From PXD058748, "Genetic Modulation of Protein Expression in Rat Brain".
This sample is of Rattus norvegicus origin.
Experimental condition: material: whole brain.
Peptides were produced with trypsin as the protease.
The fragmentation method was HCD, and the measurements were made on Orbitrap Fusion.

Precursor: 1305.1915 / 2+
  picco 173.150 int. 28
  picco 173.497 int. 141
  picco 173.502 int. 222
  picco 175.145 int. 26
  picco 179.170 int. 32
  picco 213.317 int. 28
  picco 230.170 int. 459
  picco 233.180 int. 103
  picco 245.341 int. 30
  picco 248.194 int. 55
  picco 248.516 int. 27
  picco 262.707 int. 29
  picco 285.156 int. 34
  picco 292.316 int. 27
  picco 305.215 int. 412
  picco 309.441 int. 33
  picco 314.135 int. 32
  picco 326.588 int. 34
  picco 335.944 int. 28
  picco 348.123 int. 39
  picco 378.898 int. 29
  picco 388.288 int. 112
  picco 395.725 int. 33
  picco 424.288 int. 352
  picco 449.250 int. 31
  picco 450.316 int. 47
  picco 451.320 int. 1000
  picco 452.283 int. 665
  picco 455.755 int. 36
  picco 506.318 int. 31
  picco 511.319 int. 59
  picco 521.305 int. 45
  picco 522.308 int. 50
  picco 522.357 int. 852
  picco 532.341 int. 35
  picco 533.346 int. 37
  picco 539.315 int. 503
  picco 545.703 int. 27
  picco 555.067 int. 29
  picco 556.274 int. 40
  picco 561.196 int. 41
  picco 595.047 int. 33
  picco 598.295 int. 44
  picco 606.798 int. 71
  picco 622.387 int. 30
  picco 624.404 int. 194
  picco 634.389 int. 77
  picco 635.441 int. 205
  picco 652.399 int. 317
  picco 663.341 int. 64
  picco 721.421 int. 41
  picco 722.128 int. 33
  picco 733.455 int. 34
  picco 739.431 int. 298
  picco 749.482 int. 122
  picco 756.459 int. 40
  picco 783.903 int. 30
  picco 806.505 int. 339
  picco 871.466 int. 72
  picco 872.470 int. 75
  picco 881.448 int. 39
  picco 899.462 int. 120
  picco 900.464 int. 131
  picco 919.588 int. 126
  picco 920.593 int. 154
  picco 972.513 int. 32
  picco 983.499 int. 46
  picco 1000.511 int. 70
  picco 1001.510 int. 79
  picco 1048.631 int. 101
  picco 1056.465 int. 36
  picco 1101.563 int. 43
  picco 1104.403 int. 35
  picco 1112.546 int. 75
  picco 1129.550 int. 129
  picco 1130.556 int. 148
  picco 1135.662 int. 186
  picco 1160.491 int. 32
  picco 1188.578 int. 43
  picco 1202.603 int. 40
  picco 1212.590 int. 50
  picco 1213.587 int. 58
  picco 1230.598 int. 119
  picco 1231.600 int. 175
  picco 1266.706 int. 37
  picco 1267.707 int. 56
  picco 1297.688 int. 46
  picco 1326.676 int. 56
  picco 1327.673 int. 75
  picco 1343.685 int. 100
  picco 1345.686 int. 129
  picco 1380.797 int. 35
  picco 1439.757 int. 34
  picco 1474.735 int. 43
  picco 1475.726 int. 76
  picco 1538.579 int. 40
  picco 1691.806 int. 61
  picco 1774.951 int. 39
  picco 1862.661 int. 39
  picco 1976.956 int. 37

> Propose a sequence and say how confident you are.
[TMTpro]-FSLSC[Carbamidomethyl]TETLMSELGNIAK[TMTpro] [confident]

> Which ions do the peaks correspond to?
int(LGN) 285.156, tag ion 305.215, int(MSE) 348.123, a1 424.288, y1 451.320, b1 452.283, a2 511.319, b2-H2O 521.305, y2 522.357, b2 539.315, a3 624.404, b3-H2O 634.389, y3 635.441, b3 652.399, b4-H2O 721.421, b4 739.431, y4 749.482, y5 806.505, a5 871.466, a5 M+1 872.470, b5-H2O 881.448, b5 899.462, b5 M+1 900.464, y6 919.588, a6 972.513, b6 1000.511, b6 M+1 1001.510, y7 1048.631, a7 1101.563, b7 1129.550, b7 M+1 1130.556, y8 1135.662, a8 1202.603, b8-H2O 1212.590, b8-H2O M+1 1213.587, b8 1230.598, b8 M+1 1231.600, y9 1266.706, y9 M+1 1267.707, b9 1343.685, b10 1474.735, b10 M+1 1475.726

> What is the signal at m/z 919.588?
The peak at m/z 919.588 is y6: the last 6 residues (LGNIAK), charge 1+.

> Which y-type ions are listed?
y1, y2, y3, y4, y5, y6, y7, y8 and y9.